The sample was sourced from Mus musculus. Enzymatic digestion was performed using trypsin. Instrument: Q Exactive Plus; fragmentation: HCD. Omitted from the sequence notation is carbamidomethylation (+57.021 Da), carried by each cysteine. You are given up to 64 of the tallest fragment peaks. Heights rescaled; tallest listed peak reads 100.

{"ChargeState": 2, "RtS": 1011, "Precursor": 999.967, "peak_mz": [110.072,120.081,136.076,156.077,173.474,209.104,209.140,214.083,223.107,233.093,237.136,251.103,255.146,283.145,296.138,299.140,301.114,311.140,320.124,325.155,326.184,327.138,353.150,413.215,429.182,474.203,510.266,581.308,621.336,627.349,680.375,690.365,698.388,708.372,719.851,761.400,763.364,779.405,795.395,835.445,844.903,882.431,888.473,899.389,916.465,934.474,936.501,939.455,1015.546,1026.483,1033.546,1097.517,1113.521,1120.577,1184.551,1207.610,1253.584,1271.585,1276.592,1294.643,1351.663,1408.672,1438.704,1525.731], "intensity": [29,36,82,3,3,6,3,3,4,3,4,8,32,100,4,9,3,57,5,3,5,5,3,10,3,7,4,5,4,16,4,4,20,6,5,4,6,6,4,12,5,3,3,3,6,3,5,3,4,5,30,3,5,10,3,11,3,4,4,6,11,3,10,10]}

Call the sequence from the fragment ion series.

From precursor m/z 999.967 and charge 2+, the neutral mass comes to 1997.919 Da.

The y series is read from the C-terminus and starts from water plus a proton (19.018):
y2 255.146: +236.128 = a gap (could be H + V, in either order)
y3 326.184: +71.038 = A
y4 413.215: +87.031 = S
y? 627.349: +214.134 = a gap (could be L/I + T, in either order)
y? 698.388: +71.039 = A
y? 835.445: +137.057 = H
y? 936.501: +101.056 = T
y? 1033.546: +97.045 = P
y? 1120.577: +87.031 = S
y? 1207.610: +87.033 = S
y? 1294.643: +87.033 = S
y? 1351.663: +57.020 = G
y? 1438.704: +87.041 = S
y? 1525.731: +87.027 = S
Subtract the last y ion from the whole peptide (MH+): 473.20 = an open gap

b ladder, read from the N-terminal end, beginning with a proton (1.007):
b2 311.140: +310.133 = a gap (could be F + Y, in either order)
b3 474.203: +163.063 = Y

That gives [gap 310.133]YSSGSSSPTHA[gap 214.134]SA[gap 236.128]; these steps do not settle the rest.

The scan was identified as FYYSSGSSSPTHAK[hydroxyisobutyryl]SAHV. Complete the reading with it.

310.133 = FY (calculated 310.132)
214.134 = K[hydroxyisobutyryl] (calculated 214.132)
236.128 = HV (calculated 236.127)
Calculated mass 1997.912 Da; observed 1997.919 Da.

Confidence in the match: high, 90%
Identified fragments: immonium H = 110.072 | immonium F = 120.081 | immonium Y = 136.076 | HA internal = 209.104 | YS-CO internal = 223.107 | YS-H2O internal = 233.093 | y2-H2O = 237.136 | YS internal = 251.103 | y2 = 255.146 | a2 = 283.145 | SAH internal = 296.138 | b2 = 311.140 | y3 = 326.184 | y4 = 413.215 | b3 = 474.203 | HAK[hydroxyisobutyryl]S internal = 510.266 | PTHAK[hydroxyisobutyryl] internal = 621.336 | y5 = 627.349 | y6-H2O = 680.375 | y6 = 698.388 | PTHAK[hydroxyisobutyryl]S internal = 708.372 | y14++ = 719.851 | y15++ = 763.364 | y7 = 835.445 | y16++ = 844.903 | y8 = 936.501 | y9 = 1033.546 | y10 = 1120.577 | y11 = 1207.610 | y12 = 1294.643 | y13 = 1351.663 | y14 = 1438.704 | y15 = 1525.731